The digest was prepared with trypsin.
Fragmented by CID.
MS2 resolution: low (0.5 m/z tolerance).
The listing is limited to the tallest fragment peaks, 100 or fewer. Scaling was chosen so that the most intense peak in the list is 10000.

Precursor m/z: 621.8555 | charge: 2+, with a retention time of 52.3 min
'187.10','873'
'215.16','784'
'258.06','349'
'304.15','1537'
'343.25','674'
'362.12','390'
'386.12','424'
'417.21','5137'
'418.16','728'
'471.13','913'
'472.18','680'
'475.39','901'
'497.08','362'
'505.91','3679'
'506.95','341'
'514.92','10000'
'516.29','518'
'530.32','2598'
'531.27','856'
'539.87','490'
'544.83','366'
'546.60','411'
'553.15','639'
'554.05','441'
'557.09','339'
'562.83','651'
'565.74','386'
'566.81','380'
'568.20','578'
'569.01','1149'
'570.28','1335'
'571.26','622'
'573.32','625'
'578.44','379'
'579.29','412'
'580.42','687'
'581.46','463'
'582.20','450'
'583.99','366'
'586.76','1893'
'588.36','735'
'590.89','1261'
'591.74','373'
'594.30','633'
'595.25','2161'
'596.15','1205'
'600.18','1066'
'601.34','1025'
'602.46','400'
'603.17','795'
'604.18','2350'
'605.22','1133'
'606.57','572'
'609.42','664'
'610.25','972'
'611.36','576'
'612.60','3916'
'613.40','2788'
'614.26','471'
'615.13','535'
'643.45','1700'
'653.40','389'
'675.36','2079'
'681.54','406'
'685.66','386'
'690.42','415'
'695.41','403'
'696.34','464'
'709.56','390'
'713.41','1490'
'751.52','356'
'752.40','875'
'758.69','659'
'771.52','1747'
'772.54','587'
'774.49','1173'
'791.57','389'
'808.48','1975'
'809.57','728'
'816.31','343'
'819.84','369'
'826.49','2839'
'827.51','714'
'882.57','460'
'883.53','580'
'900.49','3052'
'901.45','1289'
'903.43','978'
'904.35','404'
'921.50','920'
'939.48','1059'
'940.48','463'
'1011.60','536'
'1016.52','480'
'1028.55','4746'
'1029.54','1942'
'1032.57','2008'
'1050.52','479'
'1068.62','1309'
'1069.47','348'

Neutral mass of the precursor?
1241.696 Da, which is the difference m/z − 1.00728 multiplied by 2.

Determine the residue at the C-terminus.
It is arginine (R).

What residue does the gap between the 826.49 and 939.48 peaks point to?
Taking the difference yields 112.99, in agreement with leucine or isoleucine (L/I), residue mass 113.08.

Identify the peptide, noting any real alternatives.
TIQEQLLLER
ID confidence: 99%

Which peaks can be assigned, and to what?
514.92 (y8 2+), 417.21 (y3), 1028.55 (y8), 612.60 (precursor-H2O 2+), 505.91 (y8-H2O 2+), 900.49 (y7), 826.49 (b7), 530.32 (y4), 808.48 (b7-H2O), 1029.54 (y8 M+1), 771.52 (y6), 643.45 (y5), 304.15 (y2), 713.41 (b6), 1068.62 (b9), 901.45 (y7 M+1), 600.18 (b5), 939.48 (b8), 921.50 (b8-H2O), 187.10 (a2), 531.27 (y4 M+1), 215.16 (b2), 418.16 (y3 M+1), 827.51 (b7 M+1), 343.25 (b3), 772.54 (y6 M+1), 883.53 (y7-NH3), 1011.60 (y8-NH3), 1050.52 (b9-H2O), 696.34 (b6-NH3), 940.48 (b8 M+1), 882.57 (y7-H2O), 582.20 (b5-H2O), 695.41 (b6-H2O), 1069.47 (b9 M+1)

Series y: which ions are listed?
y2, y3, y4, y5, y6, y7 and y8.